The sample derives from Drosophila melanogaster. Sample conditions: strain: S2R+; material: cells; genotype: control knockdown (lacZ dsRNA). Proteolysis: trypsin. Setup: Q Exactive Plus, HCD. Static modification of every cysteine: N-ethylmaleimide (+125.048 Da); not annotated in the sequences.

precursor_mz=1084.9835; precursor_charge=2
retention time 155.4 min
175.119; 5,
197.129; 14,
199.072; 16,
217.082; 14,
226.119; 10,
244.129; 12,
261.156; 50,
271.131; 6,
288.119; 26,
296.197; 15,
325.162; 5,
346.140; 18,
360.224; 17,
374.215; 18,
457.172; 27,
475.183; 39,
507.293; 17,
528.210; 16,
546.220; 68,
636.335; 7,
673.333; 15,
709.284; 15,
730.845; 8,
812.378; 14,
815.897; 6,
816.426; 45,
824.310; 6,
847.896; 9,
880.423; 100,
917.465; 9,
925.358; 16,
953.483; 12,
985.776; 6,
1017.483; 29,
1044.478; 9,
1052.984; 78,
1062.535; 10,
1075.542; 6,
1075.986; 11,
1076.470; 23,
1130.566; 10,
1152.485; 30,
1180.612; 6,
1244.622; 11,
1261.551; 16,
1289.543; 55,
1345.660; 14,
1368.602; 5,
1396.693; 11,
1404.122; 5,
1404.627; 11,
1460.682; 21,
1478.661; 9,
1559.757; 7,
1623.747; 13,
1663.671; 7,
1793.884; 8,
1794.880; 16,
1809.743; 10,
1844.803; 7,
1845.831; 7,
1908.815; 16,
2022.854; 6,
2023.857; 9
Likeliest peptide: [Gln->pyro-Glu]-QFSEAYDTNLHPM[Oxidation]EFVNK
Match probability: 0.99
Lower-ranked matches: none
PTMs: cyclisation to pyroglutamate on the N-terminus and oxidation on M13; Chemical formula: C97H137N23O32S; Theoretical neutral mass: 2167.9521 Da; Precursor error: +0.2 ppm; Explained intensity: 83%; Backbone bonds with an ion: 14 of 17; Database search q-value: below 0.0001; Observed mass: 2167.952 Da; Order not shown by the fragments: Q1-S3, P12-M13
Ion assignments: [(199.072, "internal SE-H2O"), (217.082, "internal SE"), (244.129, "y2-NH3"), (261.156, "y2"), (288.119, "internal SEA"), (346.140, "b3"), (360.224, "y3"), (457.172, "b4-H2O"), (475.183, "b4"), (507.293, "y4"), (528.210, "b5-H2O"), (546.220, "b5"), (636.335, "y5"), (673.333, "y11^2"), (709.284, "b6"), (730.845, "y12^2"), (812.378, "y13^2"), (815.897, "y14-CH4SO^2"), (816.426, "y7-CH4SO"), (824.310, "b7"), (847.896, "y14^2"), (880.423, "y7"), (925.358, "b8"), (953.483, "y8-CH4SO"), (1017.483, "y8"), (1052.984, "precursor-CH4SO^2"), (1075.986, "precursor-H2O^2"), (1076.470, "precursor-NH3^2"), (1130.566, "y9"), (1152.485, "b10"), (1180.612, "y10-CH4SO"), (1261.551, "a11"), (1289.543, "b11"), (1345.660, "y11"), (1396.693, "y12-CH4SO"), (1460.682, "y12"), (1559.757, "y13-CH4SO"), (1623.747, "y13"), (1809.743, "b15"), (1844.803, "b16-CH4SO"), (1908.815, "b16"), (2022.854, "b17"), (2023.857, "b17 M+1")]